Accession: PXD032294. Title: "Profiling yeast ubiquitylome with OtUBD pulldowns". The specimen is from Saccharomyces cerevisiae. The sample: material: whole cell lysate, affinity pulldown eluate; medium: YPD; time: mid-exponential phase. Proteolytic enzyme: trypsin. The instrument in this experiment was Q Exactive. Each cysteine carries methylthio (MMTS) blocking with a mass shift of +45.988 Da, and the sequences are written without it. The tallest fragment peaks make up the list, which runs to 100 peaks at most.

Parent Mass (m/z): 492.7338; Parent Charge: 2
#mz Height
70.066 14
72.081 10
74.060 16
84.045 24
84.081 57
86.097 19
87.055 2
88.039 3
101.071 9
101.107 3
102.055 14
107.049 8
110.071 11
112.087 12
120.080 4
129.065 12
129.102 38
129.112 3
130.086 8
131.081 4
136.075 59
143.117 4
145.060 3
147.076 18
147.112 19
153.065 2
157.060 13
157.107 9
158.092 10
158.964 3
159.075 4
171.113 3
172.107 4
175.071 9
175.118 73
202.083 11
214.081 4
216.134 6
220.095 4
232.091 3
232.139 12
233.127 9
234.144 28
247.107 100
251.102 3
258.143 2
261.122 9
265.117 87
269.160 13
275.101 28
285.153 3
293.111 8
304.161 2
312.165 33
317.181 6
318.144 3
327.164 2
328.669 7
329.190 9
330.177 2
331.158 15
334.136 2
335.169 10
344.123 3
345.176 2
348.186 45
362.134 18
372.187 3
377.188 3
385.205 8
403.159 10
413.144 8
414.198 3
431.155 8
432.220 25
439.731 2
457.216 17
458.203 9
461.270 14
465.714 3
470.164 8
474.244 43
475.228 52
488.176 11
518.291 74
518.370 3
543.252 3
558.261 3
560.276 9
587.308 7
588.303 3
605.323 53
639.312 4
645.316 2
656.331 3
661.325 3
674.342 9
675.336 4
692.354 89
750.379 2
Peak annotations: 692.35 = y7; 265.12 = a2; 518.29 = y5; 136.08 = imm Y; 84.08 = imm K-NH3; 605.32 = y6; 348.19 = y3; 129.10 = y1-H2O; 234.14 = y2; 275.10 = b2-H2O; 84.05 = imm E-H2O; 86.10 = imm L/I; 147.11 = y1; 362.13 = b3-H2O; 147.08 = internal SS-CO; 331.16 = y3-NH3; 461.27 = y4; 102.06 = a1; 157.06 = internal SS-H2O; 202.08 = internal NS; 175.07 = internal SS; 674.34 = y7-H2O; 293.11 = b2; 130.09 = y1-NH3; 587.31 = y6-H2O; 216.13 = y2-H2O; 214.08 = internal SSG-H2O; 143.12 = internal GI-CO; 232.09 = internal SSG; 101.11 = imm K; 372.19 = internal SGIN; 251.10 = internal YS; 285.15 = internal GIN; 171.11 = internal GI; 145.06 = internal SG; 345.18 = internal SSGI; 87.06 = imm N; 330.18 = y3-H2O; 258.14 = internal SGI
Best match: EYSSGINSK
Certainty: almost certain
Modified residues: none
Elemental formula: C41H65N11O17
Precursor mass error: -3.0 ppm
Share of listed intensity explained: 54%
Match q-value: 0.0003
Organism: Saccharomyces cerevisiae
Stretches of unproven order: E1-Y2